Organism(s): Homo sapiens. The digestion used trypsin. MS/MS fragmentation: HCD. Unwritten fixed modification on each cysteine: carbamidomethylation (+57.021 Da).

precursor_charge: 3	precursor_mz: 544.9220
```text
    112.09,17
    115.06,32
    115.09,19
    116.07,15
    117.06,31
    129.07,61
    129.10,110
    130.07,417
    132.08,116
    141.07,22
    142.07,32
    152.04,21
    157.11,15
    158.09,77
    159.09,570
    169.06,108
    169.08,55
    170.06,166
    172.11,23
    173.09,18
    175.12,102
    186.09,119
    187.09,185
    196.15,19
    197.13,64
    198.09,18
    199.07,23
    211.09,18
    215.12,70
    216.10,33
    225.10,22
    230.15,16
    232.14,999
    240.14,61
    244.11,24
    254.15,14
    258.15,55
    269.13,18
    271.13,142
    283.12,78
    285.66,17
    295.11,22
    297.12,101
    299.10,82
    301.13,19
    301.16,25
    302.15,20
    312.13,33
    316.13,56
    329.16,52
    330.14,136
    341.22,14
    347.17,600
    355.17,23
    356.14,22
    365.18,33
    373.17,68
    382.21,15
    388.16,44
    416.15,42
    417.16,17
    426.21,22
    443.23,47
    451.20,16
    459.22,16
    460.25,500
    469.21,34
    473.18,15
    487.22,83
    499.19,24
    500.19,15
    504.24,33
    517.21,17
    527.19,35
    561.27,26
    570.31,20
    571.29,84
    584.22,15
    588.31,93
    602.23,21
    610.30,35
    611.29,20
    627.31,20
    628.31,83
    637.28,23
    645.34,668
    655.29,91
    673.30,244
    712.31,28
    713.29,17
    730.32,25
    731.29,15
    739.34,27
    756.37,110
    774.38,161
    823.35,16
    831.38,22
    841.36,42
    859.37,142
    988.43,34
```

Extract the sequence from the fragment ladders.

The 3+ precursor at m/z 544.9220 corresponds to a neutral mass of 1631.744 Da.

In the y series, reading runs from the C-terminus and begins at water plus a proton (19.018):
y1 175.12: +156.10 = R
y2 232.14: +57.02 = G
y3 347.17: +115.03 = a mass that would fit D
y4 460.25: +113.08 = L/I
y5 588.31: +128.06 = Q
y6 645.34: +57.03 = G
y7 774.38: +129.04 = E
Step from the last y ion to MH+: 858.37 = residues not identified by this step

b ladder from the N-terminus, baseline proton = 1.007:
b2 258.15: +257.14 = a gap, perhaps E + K, or R + T
b3 373.17: +115.02 = D
b 487.22: +114.05 = a mass that would fit N, or G + G
b 673.30: +186.08 = W
b 859.37: +186.07 = W
b 988.43: +129.06 = E

Sequence with mass gaps: <gap 257.14>D<gap 114.05>WWEGQL<gap 115.03>GR. L stands for leucine or isoleucine, which have the same mass.

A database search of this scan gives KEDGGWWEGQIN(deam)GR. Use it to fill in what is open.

257.14: KE, 257.138 by calculation
114.05: GG, 114.043 by calculation
115.03: N(deam), 115.027 by calculation
Total: 1631.733 Da calculated, 1631.744 Da from the precursor.

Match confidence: 0.99
Ions assigned: 175.12 y1, 232.14 y2, 347.17 y3, 460.25 y4, 588.31 y5, 645.34 y6, 774.38 y7, 258.15 b2, 373.17 b3, 187.09 b3(2+), 487.22 b5, 244.11 b5(2+), 673.30 b6, 859.37 b7, 988.43 b8, 157.11 y1-H2O, 158.09 y1-NH3, 215.12 y2-NH3, 329.16 y3-H2O, 330.14 y3-NH3, 443.23 y4-NH3, 571.29 y5-NH3, 628.31 y6-NH3, 756.37 y7-H2O, 240.14 b2-H2O, 469.21 b5-H2O, 655.29 b6-H2O, 230.15 a2, 831.38 a7, 186.09 int. GQ, 301.13 int. GGW, 316.13 int. WE, 112.09 Imm-R-NH3, 159.09 Imm-W